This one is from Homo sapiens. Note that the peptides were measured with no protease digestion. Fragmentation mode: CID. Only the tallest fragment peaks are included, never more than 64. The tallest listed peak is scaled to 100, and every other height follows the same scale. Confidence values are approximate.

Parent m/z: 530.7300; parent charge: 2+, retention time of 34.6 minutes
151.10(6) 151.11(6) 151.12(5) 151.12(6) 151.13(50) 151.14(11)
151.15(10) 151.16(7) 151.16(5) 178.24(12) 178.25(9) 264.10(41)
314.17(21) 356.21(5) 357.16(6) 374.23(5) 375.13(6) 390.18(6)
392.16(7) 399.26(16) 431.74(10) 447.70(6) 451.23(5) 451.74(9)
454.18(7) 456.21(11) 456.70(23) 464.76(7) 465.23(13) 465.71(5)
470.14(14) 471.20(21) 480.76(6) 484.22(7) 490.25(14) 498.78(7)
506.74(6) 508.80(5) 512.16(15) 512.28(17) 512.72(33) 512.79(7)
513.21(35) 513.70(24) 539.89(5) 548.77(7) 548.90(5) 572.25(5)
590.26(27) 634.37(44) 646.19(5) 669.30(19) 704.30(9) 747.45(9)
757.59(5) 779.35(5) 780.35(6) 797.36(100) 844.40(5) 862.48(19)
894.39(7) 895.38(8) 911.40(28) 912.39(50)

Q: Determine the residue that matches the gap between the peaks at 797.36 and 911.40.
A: Observed difference: 114.04. Matching residue: asparagine (N). Residue mass: 114.04.

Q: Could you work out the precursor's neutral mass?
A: 1059.445 Da, the result of (m/z minus 1.00728) times 2.

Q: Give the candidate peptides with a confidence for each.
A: QPMNPTQNM
Confidence: 99%

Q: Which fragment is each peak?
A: 264.10: y2, 392.16: y3, 590.26: y5, 704.30: y6, 357.16: b3, 471.20: b4, 669.30: b6, 797.36: b7, 911.40: b8, 375.13: y3-NH3, 572.25: y5-H2O, 454.18: b4-NH3, 779.35: b7-H2O, 894.39: b8-NH3

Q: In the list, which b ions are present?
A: b3, b4, b6, b7 and b8.

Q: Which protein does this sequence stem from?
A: Caprin-1 (CAPRIN1, Q14444), residues 393 to 401.